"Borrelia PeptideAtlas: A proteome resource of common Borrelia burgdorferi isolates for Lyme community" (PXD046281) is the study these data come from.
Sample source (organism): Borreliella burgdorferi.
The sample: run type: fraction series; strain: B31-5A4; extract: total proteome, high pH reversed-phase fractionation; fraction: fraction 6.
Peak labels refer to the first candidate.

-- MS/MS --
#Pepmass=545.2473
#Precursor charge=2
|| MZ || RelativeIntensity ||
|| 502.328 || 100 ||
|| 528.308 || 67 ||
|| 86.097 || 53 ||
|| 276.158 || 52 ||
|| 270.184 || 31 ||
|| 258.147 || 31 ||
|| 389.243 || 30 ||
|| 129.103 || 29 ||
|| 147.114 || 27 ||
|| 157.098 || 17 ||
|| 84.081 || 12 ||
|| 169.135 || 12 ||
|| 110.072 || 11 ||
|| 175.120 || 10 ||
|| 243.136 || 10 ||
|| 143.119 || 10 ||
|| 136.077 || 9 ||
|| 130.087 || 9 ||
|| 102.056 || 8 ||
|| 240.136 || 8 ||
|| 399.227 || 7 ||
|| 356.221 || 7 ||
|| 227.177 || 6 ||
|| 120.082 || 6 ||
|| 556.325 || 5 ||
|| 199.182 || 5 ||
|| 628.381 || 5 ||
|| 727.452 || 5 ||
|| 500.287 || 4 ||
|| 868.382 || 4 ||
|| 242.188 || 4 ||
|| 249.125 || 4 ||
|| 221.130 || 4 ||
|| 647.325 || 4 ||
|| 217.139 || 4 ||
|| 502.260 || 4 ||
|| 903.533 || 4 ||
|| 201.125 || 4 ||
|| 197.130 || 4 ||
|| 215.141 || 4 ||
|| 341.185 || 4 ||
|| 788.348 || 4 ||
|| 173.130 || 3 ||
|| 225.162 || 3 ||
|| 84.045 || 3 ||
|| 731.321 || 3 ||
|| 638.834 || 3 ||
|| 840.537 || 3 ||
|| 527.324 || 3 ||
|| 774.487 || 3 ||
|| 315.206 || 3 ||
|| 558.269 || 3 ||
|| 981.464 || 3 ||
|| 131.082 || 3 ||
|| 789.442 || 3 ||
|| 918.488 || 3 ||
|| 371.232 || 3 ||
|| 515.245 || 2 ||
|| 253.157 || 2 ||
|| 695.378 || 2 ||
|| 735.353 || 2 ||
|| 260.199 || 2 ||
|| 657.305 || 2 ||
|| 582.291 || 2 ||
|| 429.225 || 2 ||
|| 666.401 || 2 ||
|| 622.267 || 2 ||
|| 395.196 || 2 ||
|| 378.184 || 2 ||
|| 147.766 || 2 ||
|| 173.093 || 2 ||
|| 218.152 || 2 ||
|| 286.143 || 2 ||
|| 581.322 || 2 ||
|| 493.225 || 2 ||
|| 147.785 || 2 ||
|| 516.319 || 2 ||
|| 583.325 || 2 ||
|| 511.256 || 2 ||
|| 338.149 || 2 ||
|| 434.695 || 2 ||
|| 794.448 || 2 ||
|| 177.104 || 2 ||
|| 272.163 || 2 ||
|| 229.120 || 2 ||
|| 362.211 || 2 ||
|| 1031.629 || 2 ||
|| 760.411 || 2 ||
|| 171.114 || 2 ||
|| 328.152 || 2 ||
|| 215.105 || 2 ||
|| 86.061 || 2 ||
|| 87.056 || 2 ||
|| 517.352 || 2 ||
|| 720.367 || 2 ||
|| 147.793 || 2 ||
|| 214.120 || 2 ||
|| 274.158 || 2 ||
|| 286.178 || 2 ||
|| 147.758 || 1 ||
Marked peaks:
502.328 y4
86.097 imm(L/I)
276.158 y2
258.147 y2-H2O
389.243 y3
129.103 y1-H2O
147.114 y1
84.081 imm(K-NH3)
243.136 internal-IE
130.087 y1-NH3
102.056 imm(E)
356.221 internal-IIE
227.177 internal-II
199.182 internal-II-CO
215.141 internal-IE-CO
84.045 imm(E-H2O)
371.232 y3-H2O
Candidate sequences: {"KPT(+79.97)T(+79.97)IIEK": "95%"}
Modifications: phosphorylation on T3 and phosphorylation on T4 | Monoisotopic mass: 1088.4920 Da